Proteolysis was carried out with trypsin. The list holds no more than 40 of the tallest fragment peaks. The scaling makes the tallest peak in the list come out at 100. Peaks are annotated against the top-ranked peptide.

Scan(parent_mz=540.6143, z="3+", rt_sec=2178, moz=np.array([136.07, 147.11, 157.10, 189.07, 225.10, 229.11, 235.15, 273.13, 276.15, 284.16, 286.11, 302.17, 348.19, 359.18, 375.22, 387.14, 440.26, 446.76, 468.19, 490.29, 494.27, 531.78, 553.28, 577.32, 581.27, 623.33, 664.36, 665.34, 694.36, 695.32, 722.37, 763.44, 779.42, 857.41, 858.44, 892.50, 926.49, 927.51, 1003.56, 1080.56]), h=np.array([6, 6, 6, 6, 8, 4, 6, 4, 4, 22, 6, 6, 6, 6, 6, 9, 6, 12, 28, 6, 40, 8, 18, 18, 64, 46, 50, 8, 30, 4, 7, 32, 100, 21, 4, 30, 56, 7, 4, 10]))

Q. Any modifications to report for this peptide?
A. Negative.

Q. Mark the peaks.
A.
147.11 → y1
490.29 → y4
577.32 → y5
664.36 → y6
763.44 → y7
926.49 → y8
225.10 → b2
468.19 → b4
581.27 → b5
694.36 → b6
857.41 → b7
136.07 → immonium Y

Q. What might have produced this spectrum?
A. HSENILYVSSETIK
Posterior probability: 0.99

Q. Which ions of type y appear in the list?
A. y1, y4, y5, y6, y7 and y8.